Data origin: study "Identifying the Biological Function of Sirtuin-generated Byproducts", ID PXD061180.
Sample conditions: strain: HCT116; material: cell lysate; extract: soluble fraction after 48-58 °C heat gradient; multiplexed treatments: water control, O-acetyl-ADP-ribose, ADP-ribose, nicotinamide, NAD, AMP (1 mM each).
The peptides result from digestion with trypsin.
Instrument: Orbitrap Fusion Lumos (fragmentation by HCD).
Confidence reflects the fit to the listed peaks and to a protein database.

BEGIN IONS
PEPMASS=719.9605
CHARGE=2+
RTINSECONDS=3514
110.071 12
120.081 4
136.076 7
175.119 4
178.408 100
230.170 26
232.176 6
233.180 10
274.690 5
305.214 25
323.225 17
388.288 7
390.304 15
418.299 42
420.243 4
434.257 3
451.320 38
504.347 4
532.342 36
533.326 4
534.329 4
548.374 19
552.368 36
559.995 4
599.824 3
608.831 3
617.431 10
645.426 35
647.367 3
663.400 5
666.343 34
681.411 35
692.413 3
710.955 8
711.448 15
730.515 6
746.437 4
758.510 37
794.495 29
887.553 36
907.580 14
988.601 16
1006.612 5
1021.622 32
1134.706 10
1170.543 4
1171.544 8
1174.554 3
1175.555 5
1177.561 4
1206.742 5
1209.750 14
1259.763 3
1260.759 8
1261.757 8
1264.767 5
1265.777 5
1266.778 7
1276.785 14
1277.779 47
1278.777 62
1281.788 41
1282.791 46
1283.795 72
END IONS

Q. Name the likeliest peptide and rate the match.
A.
1. [TMTpro]-LNLLETK[TMTpro] [strong]
2. [TMTpro]-INIIETK[TMTpro] [very weak]
I/L variants: identical fragment masses.

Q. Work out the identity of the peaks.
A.
  451.320 y1
  552.368 y2
  681.411 y3
  794.495 y4
  907.580 y5
  1021.622 y6
  418.299 b1
  532.342 b2
  645.426 b3
  758.510 b4
  887.553 b5
  988.601 b6
  663.400 y3-18
  390.304 a1
  504.347 a2
  617.431 a3
  730.515 a4
  710.955 precursor-18^2
  711.448 precursor-17^2
  305.214 intact tag

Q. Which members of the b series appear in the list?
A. b1, b2, b3, b4, b5 and b6.